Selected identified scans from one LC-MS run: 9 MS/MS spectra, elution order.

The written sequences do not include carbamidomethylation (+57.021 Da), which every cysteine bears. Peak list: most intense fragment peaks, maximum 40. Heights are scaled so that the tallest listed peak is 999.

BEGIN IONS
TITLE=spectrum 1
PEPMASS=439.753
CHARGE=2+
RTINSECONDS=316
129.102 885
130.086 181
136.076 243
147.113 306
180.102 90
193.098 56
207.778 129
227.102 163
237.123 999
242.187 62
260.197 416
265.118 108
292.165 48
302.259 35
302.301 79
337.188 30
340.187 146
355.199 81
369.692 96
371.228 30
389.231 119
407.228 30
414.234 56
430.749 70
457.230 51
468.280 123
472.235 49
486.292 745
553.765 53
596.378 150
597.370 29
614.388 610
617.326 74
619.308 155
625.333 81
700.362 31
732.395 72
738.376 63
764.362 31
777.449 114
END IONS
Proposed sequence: TYKPEIK
Probability: 99%
Close rivals: none
Peak labels: 147.11 -> y1 | 260.20 -> y2 | 486.29 -> y4 | 614.39 -> y5 | 777.45 -> y6 | 389.23 -> y6++ | 265.12 -> b2 | 619.31 -> b5 | 732.40 -> b6 | 129.10 -> y1-H2O | 130.09 -> y1-NH3 | 242.19 -> y2-H2O | 371.23 -> y3-H2O | 468.28 -> y4-H2O | 596.38 -> y5-H2O | 237.12 -> a2 | 430.75 -> precursor-H2O++ | 227.10 -> PE internal | 292.17 -> YK internal | 337.19 -> KPE-H2O internal | 340.19 -> PEI internal | 355.20 -> KPE internal | 136.08 -> imm(Y)

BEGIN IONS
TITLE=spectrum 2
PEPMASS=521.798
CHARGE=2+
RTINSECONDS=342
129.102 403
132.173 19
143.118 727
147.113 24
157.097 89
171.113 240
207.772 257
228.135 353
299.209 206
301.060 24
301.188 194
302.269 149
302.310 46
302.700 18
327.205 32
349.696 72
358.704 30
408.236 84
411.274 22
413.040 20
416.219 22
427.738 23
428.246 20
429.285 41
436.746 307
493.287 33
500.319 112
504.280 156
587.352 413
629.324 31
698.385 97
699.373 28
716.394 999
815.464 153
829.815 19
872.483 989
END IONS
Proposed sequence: GLGVESAKGPK
Probability: 99%
Close rivals: none
Peak labels: 147.11 -> y1 | 301.19 -> y3 | 429.29 -> y4 | 500.32 -> y5 | 587.35 -> y6 | 716.39 -> y7 | 358.70 -> y7++ | 815.46 -> y8 | 408.24 -> y8++ | 872.48 -> y9 | 436.75 -> y9++ | 493.29 -> y10++ | 171.11 -> b2 | 228.14 -> b3 | 327.21 -> b4 | 129.10 -> y1-H2O | 411.27 -> y4-H2O | 698.39 -> y7-H2O | 699.37 -> y7-NH3 | 349.70 -> y7-H2O++ | 427.74 -> y9-H2O++ | 143.12 -> a2 | 299.21 -> a4 | 157.10 -> GV internal

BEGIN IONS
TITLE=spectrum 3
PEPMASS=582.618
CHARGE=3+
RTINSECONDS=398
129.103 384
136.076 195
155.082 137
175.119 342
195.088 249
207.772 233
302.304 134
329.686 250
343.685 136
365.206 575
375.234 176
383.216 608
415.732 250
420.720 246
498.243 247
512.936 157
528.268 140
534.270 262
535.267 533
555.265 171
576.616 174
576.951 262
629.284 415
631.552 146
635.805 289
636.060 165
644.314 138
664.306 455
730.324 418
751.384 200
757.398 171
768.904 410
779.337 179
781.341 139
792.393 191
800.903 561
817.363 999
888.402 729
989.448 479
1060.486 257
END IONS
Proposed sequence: HGSKYLATASTMDHAR
Probability: 99%
Close rivals: none
Peak labels: 175.12 -> y1 | 383.22 -> y3 | 498.24 -> y4 | 629.28 -> y5 | 730.32 -> y6 | 817.36 -> y7 | 888.40 -> y8 | 989.45 -> y9 | 1060.49 -> y10 | 195.09 -> b2 | 343.69 -> b6++ | 757.40 -> b7 | 365.21 -> y3-H2O | 555.27 -> b5-H2O | 420.72 -> b8-H2O++ | 576.62 -> precursor-H2O+++ | 136.08 -> imm(Y) | 576.95 -> precursor-H2O+++ isotope

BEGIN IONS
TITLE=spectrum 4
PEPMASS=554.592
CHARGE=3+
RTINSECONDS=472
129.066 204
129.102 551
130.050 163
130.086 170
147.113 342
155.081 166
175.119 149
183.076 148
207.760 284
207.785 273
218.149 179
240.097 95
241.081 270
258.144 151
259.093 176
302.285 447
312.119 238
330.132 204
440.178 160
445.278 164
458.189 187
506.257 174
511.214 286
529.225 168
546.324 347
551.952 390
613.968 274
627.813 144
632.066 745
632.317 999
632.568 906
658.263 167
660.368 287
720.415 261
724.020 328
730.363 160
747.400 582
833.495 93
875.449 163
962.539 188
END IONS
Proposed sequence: QAEEAEEQSNTNLAK
Probability: 98%
Close rivals: none
Peak labels: 147.11 -> y1 | 218.15 -> y2 | 445.28 -> y4 | 546.32 -> y5 | 660.37 -> y6 | 747.40 -> y7 | 875.45 -> y8 | 458.19 -> b4 | 529.23 -> b5 | 658.26 -> b6 | 129.10 -> y1-H2O | 130.09 -> y1-NH3 | 183.08 -> b2-NH3 | 312.12 -> b3-NH3 | 440.18 -> b4-H2O | 511.21 -> b5-H2O | 330.13 -> AEE internal

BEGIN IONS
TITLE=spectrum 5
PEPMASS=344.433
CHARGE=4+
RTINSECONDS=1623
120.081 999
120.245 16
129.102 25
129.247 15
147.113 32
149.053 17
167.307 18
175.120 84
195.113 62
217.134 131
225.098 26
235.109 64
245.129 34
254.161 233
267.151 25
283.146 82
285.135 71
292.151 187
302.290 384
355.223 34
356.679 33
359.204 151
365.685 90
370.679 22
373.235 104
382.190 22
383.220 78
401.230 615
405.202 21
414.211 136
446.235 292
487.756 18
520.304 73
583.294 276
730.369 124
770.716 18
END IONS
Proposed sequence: RPFFPFHSPSR
Probability: 99%
Close rivals: none
Peak labels: 175.12 -> y1 | 359.20 -> y3 | 446.24 -> y4 | 583.29 -> y5 | 292.15 -> y5++ | 730.37 -> y6 | 365.69 -> y6++ | 414.21 -> y7++ | 254.16 -> b2 | 401.23 -> b3 | 283.15 -> y5-H2O++ | 356.68 -> y6-H2O++ | 405.20 -> y7-H2O++ | 383.22 -> b3-H2O | 373.24 -> a3 | 217.13 -> PF-CO internal | 225.10 -> HS internal | 245.13 -> PF internal | 285.14 -> FH internal | 382.19 -> PFH internal | 120.08 -> imm(F)

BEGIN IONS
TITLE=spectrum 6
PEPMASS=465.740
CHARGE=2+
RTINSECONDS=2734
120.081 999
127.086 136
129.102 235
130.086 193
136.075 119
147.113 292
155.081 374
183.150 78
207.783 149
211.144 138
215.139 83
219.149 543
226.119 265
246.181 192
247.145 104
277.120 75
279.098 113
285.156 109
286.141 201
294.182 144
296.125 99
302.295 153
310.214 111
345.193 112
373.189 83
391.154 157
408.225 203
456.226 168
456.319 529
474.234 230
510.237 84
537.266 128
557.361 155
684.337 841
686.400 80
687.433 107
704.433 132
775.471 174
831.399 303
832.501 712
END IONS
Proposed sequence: VFFENFK
Probability: 99%
Close rivals: none
Peak labels: 147.11 -> y1 | 294.18 -> y2 | 408.23 -> y3 | 537.27 -> y4 | 684.34 -> y5 | 831.40 -> y6 | 247.15 -> b2 | 129.10 -> y1-H2O | 130.09 -> y1-NH3 | 219.15 -> a2 | 277.12 -> FE internal | 120.08 -> imm(F)

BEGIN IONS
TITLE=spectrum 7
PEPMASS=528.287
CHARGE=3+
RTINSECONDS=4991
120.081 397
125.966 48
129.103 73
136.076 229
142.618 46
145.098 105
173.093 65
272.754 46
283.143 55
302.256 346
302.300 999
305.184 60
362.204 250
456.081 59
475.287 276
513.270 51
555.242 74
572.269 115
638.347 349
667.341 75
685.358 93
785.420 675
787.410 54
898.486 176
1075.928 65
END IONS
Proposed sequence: TAVADNLLFYLGSAK
Probability: 99%
Close rivals: none
Peak labels: 305.18 -> y3 | 362.20 -> y4 | 475.29 -> y5 | 638.35 -> y6 | 785.42 -> y7 | 898.49 -> y8 | 173.09 -> b2 | 572.27 -> b6 | 685.36 -> b7 | 129.10 -> y1-H2O | 555.24 -> b6-NH3 | 667.34 -> b7-H2O | 145.10 -> a2 | 120.08 -> imm(F) | 136.08 -> imm(Y)

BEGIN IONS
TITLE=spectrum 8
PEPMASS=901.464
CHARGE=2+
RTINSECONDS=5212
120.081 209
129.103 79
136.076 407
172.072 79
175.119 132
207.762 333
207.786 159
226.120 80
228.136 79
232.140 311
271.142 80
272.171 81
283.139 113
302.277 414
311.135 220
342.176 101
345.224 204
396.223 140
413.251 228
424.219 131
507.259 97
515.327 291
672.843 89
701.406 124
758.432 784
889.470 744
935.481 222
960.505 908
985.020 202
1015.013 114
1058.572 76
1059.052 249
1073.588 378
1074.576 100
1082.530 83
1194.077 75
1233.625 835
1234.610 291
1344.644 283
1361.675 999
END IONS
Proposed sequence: LGNGVQCLAMGWGLLGR
Probability: 99%
Close rivals: none
Peak labels: 175.12 -> y1 | 232.14 -> y2 | 345.22 -> y3 | 515.33 -> y5 | 701.41 -> y6 | 758.43 -> y7 | 889.47 -> y8 | 960.51 -> y9 | 1073.59 -> y10 | 1233.63 -> y11 | 1361.68 -> y12 | 342.18 -> b4 | 424.22 -> b5-NH3 | 172.07 -> GN internal | 228.14 -> VQ internal | 271.14 -> NGV internal

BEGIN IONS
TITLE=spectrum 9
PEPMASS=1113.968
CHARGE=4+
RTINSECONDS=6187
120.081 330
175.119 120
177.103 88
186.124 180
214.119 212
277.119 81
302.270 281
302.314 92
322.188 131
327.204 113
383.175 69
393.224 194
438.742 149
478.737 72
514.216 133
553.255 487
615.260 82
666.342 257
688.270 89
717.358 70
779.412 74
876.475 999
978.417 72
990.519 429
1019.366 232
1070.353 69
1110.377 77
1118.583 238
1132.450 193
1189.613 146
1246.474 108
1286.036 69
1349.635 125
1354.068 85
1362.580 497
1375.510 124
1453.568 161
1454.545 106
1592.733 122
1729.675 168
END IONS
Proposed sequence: NVIGGFECTCEEGFEPGPMMTCEDINECAQNPLLCAFR
Probability: 90%
Close rivals: none
Peak labels: 175.12 -> y1 | 322.19 -> y2 | 393.22 -> y3 | 553.26 -> y4 | 666.34 -> y5 | 779.41 -> y6 | 876.48 -> y7 | 438.74 -> y7++ | 990.52 -> y8 | 1118.58 -> y9 | 1189.61 -> y10 | 1349.64 -> y11 | 1592.73 -> y13 | 1362.58 -> y23++ | 214.12 -> b2 | 327.20 -> b3 | 717.36 -> b7 | 1453.57 -> b13 | 1729.68 -> b15 | 1354.07 -> y23-NH3++ | 186.12 -> a2 | 277.12 -> FE internal | 383.18 -> PGPM internal | 514.22 -> PGPMM internal | 615.26 -> PGPMMT internal | 120.08 -> imm(F)

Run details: The sample material stems from Homo sapiens. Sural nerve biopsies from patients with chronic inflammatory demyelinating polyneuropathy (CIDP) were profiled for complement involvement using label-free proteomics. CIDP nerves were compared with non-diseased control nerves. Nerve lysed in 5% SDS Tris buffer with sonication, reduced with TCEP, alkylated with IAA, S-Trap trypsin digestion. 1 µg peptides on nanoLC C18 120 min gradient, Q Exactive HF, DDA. Recorded for this sample: material: sural nerve. Digestion: trypsin. Spectra were acquired by HCD fragmentation; the instrument was Q Exactive HF.